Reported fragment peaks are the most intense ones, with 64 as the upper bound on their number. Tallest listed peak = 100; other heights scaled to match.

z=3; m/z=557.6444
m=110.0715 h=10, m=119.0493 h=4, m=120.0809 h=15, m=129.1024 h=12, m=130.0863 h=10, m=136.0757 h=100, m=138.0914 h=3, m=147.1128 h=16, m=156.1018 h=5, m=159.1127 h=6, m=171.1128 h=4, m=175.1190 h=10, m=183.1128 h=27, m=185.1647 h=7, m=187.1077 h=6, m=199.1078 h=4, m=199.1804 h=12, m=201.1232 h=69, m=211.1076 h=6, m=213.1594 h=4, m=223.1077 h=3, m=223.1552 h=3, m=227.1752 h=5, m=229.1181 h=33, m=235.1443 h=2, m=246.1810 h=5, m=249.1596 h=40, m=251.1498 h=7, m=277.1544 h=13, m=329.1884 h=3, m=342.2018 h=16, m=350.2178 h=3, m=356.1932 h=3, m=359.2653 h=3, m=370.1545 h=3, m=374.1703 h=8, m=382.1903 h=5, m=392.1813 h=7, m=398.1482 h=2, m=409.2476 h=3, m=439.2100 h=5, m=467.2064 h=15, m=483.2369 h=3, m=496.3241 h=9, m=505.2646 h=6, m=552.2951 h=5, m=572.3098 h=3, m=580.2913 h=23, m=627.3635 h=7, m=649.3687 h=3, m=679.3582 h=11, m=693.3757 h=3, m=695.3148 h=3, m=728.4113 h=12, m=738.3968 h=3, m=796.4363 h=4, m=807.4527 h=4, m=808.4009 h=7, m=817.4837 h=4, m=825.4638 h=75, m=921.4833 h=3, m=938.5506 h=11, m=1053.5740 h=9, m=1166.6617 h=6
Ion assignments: 136.0757 (Y immonium), 825.4638 (y7), 201.1232 (a2), 249.1596 (int. YI-CO), 229.1181 (b2), 580.2913 (int. PTMHI), 147.1128 (y1), 342.2018 (int. ILD), 467.2064 (int. PTMH), 277.1544 (int. YI), 199.1804 (int. IL-CO), 728.4113 (y6), 129.1024 (y1-H2O), 938.5506 (y8), 679.3582 (int. PTMHIV), 110.0715 (H immonium), 130.0863 (y1-NH3), 496.3241 (y4), 1053.5740 (y9), 374.1703 (b3-H2O), 392.1813 (b3), 185.1647 (int. IV-CO), 627.3635 (y5), 251.1498 (int. HI), 211.1076 (b2-H2O), 505.2646 (b4), 1166.6617 (y10), 227.1752 (int. IL), 246.1810 (y2), 382.1903 (int. MHI), 807.4527 (y7-H2O), 199.1078 (int. PT), 171.1128 (int. PT-CO), 213.1594 (int. IV), 370.1545 (int. TMH), 359.2653 (y3), 223.1552 (int. HI-CO), 350.2178 (int. HIV), 356.1932 (y6-NH3 2+), 483.2369 (int. TMHI)
Best match: EVYILDLPTMHIVK
Conf.: 99%
Modified residues: none
Error: +0.0 ppm
Cleavages seen: 12 of 13
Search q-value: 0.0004
Protein: Exportin-5 (LOC118263828, A0A9R0EG88)
Residues: 1159-1172
Neutral mass: 1669.911 Da

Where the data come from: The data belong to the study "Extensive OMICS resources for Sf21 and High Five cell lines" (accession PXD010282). The study covers Spodoptera frugiperda and Trichoplusia ni. Sample details: strain: Sf21; material: cells; extract: tryptic peptides, high pH reversed-phase prefractionated; method: MaxQuant Andromeda peak list, HCD FTMS. Digested with trypsin. Fragment peaks have been charge-reduced to 1+ wherever their charge could be determined.